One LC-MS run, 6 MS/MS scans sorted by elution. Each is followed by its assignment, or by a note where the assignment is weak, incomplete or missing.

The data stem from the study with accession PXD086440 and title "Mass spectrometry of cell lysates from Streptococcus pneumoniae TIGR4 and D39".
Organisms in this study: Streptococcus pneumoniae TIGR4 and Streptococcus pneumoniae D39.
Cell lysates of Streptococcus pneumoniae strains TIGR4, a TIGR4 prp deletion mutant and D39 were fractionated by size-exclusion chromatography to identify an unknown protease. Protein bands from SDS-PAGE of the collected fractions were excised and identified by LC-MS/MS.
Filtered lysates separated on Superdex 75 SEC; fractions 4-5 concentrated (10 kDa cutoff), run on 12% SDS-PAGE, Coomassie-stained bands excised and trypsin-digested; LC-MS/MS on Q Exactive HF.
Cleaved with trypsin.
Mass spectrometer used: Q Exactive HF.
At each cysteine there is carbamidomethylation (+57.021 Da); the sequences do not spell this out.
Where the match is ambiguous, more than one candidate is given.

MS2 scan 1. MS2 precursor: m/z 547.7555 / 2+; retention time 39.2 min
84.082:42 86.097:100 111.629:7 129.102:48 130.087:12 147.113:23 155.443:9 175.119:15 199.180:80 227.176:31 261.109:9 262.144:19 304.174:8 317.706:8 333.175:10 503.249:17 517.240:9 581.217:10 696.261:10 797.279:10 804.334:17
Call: LLATDGDM(ox)DK - 99%
Theoretical neutral mass: 1093.4961 Da
Error: +0.3 ppm
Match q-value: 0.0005
Species: Streptococcus pneumoniae
Precursor neutral mass: 1093.496 Da
Order not shown by the fragments: A3-T4, G6-M8
Peak assignments: 86.097 L/I immonium, 199.180 a2, 129.102 y1-H2O, 84.082 K-NH3 immonium, 227.176 b2, 147.113 y1, 262.144 y2, 804.334 y8-CH4SO, 130.087 y1-NH3, 696.261 y6, 581.217 y5

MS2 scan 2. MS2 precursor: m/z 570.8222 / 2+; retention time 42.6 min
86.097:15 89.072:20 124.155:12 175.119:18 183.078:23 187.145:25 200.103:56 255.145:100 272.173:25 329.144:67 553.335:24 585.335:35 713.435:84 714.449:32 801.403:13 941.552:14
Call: AQEVPEAIRK - 90%
Theoretical neutral mass: 1139.6299 Da
Error: -0.0 ppm
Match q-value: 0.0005
Species: Streptococcus pneumoniae
Precursor neutral mass: 1139.630 Da
Order not shown by the fragments: A1-Q2, P5-K10
Peak assignments: 713.435 y6, 329.144 b3, 200.103 b2, 183.078 b2-NH3, 86.097 L/I immonium, 941.552 y8

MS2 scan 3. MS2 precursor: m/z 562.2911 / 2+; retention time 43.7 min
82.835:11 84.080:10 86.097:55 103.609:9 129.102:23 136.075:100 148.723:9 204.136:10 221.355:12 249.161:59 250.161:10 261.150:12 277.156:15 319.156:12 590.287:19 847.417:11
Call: LYSGLNGSANK - 60%
Precursor neutral mass: 1122.568 Da
Peak assignments: 136.075 Y immonium, 249.161 a2, 86.097 L/I immonium, 129.102 y1-H2O, 590.287 y6, 277.156 b2, 847.417 y9, 84.080 K-NH3 immonium

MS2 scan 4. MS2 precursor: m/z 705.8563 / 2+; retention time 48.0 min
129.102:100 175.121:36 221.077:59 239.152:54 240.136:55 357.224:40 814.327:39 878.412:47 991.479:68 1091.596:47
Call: KQVLQYDDVM(ox)R - 60%
Precursor neutral mass: 1409.698 Da
Peak assignments: 991.479 y8-CH4SO, 240.136 b2-NH3, 239.152 b2-H2O, 357.224 y3-CH4SO, 814.327 y6, 175.121 y1

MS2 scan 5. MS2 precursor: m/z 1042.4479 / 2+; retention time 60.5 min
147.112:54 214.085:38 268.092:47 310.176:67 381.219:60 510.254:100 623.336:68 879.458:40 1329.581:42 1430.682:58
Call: DSTGFM(ox)TNGDYQQIEAYK - 90%
Theoretical neutral mass: 2082.8841 Da
Error: -1.3 ppm
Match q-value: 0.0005
Species: Streptococcus pneumoniae
Precursor neutral mass: 2082.881 Da
Order not shown by the fragments: D1-Y11
Peak assignments: 510.254 y4, 623.336 y5, 310.176 y2, 381.219 y3, 147.112 y1, 879.458 y7

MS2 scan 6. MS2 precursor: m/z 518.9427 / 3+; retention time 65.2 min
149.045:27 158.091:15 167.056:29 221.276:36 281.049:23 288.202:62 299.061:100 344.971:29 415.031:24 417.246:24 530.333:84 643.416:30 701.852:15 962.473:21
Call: DPNDDKNIILEIR - 90%
Theoretical neutral mass: 1553.8049 Da
Error: +0.9 ppm
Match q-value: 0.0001
Species: Streptococcus pneumoniae
Precursor neutral mass: 1553.806 Da
Order not shown by the fragments: D1-I8, I12-R13
Peak assignments: 530.333 y4, 288.202 y2, 643.416 y5, 417.246 y3, 158.091 y1-NH3